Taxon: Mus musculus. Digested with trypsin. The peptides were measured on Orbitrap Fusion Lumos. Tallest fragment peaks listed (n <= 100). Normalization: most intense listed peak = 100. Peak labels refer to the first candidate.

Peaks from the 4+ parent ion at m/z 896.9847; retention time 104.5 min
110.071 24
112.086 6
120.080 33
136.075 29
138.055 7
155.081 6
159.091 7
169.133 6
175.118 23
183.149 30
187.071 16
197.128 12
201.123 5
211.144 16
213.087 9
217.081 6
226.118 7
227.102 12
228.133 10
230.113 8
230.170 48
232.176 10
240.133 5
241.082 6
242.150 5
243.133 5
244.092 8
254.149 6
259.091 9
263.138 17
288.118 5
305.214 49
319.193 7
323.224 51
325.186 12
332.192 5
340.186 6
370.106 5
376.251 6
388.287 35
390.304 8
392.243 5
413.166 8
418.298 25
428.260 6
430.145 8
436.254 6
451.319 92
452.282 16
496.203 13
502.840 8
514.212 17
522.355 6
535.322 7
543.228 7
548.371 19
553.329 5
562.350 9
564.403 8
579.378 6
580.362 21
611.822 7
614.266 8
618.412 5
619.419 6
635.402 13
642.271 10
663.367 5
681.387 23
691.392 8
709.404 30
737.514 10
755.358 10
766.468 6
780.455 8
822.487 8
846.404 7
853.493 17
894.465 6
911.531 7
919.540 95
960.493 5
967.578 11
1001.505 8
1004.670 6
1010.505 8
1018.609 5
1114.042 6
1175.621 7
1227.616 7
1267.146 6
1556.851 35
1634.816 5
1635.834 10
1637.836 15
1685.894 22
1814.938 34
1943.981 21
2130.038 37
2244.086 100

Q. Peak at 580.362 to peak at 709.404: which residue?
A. The peaks are 129.042 apart, matching glutamate (E) with residue mass 129.043.

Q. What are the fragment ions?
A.
F immonium	120.08
VP-CO internal	169.13
PL-CO internal	183.15
EG internal	187.07
VP internal	197.13
PL internal	211.14
QV internal	228.13
TQ internal	230.11
EE-H2O internal	241.08
LE internal	243.13
EN internal	244.09
EE internal	259.09
whole tag	305.21
NPL internal	325.19
PLE internal	340.19
y1	451.32
b1	452.28
b2-H2O	535.32
b2	553.33
y2-H2O	562.35
y2	580.36
b3	681.39
y3-H2O	691.39
y3	709.40
b4	780.46
y4	822.49
y5	919.54
b6	1010.51
y6	1018.61
b14-NH3++	1114.04
b16++	1227.62
b8	1556.85
b9	1685.89
b10	1814.94
b11	1943.98
b13	2130.04
b14	2244.09

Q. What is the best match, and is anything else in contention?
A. (+304.21)-FTQVDDNK(+304.21)EEEGENPLLVPLEEK(+304.21)
Confidence: 99%

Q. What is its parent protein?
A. pre-rRNA 2'-O-ribose RNA methyltransferase FTSJ3 (Ftsj3, Q9DBE9), residues 492 to 514.